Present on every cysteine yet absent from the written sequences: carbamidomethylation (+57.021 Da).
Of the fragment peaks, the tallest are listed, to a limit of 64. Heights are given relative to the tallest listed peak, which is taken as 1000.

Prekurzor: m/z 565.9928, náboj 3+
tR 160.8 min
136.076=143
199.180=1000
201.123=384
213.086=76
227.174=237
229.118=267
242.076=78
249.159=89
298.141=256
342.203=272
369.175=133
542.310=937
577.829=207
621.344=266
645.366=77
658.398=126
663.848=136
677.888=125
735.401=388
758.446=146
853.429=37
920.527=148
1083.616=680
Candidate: LLDLSAPDIIVRNEK (near certain)
Chemical formula: C75H130N20O24
Matched intensity: 82%
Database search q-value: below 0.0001
Observed mass: 1694.957 Da
Ion assignments:
* 199.180 = a2
* 542.310 = b5
* 1083.616 = y9
* 735.401 = y13^2+
* 201.123 = LS internal
* 342.203 = b3
* 229.118 = LD internal
* 621.344 = y11^2+
* 227.174 = b2
* 577.829 = y10^2+
* 758.446 = y6
* 677.888 = y12^2+
* 645.366 = y5
* 213.086 = PD internal

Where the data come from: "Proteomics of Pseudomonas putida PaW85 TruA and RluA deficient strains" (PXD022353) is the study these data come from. Species: Pseudomonas putida KT2440. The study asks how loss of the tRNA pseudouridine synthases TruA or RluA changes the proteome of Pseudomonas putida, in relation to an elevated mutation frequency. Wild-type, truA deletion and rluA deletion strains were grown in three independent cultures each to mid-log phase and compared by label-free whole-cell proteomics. The protease here was trypsin. Acquisition instrument: LTQ Orbitrap XL.